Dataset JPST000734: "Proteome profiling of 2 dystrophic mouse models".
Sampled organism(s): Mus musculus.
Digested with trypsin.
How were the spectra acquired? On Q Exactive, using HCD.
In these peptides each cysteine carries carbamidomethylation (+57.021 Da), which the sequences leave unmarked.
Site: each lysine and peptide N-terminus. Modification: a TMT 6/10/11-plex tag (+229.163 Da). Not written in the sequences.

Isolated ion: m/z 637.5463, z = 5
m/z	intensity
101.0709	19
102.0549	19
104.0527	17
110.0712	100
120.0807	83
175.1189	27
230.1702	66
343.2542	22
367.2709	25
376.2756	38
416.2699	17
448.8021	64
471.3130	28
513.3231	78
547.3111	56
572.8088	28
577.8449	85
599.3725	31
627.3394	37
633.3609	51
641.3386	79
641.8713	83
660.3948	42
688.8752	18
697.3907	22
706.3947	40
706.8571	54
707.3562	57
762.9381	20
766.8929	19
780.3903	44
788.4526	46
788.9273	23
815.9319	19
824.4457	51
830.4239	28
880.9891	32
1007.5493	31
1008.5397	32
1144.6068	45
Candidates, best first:
* LQQFFNHHMFVLEQEEYKK as its M+1 isotope	85%
* other	15%
Modified residues: only the fixed ones
Share of listed intensity explained: 75%
Precursor neutral mass: 3182.695 Da (M+1 peak)
Order not shown by the fragments: F4-N6
Explained peaks: 376.2756 is y1, 367.2709 is y2++, 448.8021 is y3++, 513.3231 is y4++, 577.8449 is y5++, 641.8713 is y6++, 706.3947 is y7++, 762.9381 is y8++, 343.2542 is b1, 471.3130 is b2, 599.3725 is b3, 1007.5493 is b6, 1144.6068 is b7, 572.8088 is b7++, 641.3386 is b8++, 706.8571 is b9++, 780.3903 is b10++, 633.3609 is y6-NH3++, 697.3907 is y7-H2O++, 101.0709 is imm. Q, 102.0549 is imm. E, 104.0527 is imm. M, 110.0712 is imm. H, 120.0807 is imm. F, 230.1702 is tag ion, 707.3562 is b9++ 13C, 1008.5397 is b6 13C